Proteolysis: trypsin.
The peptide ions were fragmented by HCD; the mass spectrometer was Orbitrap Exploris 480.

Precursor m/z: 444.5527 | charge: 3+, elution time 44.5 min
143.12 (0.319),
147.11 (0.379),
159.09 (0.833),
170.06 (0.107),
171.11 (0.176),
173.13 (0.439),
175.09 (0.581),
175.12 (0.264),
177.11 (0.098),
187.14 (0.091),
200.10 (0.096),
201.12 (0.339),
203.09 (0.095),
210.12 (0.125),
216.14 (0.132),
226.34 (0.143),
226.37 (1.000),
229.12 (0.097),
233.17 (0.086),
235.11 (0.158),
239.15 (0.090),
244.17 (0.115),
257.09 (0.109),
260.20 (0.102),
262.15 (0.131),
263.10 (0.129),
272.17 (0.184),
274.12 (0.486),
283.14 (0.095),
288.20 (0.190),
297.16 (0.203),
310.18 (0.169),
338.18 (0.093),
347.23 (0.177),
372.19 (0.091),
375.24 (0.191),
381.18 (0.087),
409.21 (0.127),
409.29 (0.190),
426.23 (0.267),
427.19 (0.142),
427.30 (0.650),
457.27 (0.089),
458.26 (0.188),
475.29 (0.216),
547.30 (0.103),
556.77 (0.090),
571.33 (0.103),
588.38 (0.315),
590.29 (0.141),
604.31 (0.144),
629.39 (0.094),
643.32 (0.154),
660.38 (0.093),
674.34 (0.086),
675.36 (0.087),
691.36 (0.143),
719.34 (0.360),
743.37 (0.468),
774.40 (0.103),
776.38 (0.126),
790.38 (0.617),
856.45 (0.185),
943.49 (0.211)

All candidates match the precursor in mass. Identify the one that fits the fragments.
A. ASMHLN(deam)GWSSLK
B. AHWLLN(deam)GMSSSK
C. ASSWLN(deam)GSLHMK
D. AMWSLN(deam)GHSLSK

D fits best. Series b and y, matched ions: 3 for A, 1 for B, 1 for C and 7 for D.

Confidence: 0.95
Fragment matches:
ion	m/z
y1	147.11
imm W	159.09
a2	175.09
b2	203.09
y2-18	216.14
HSL internal	338.18
y3	347.23
y7^2	372.19
y10-17^2	556.77
y7	743.37
y8	856.45
y9	943.49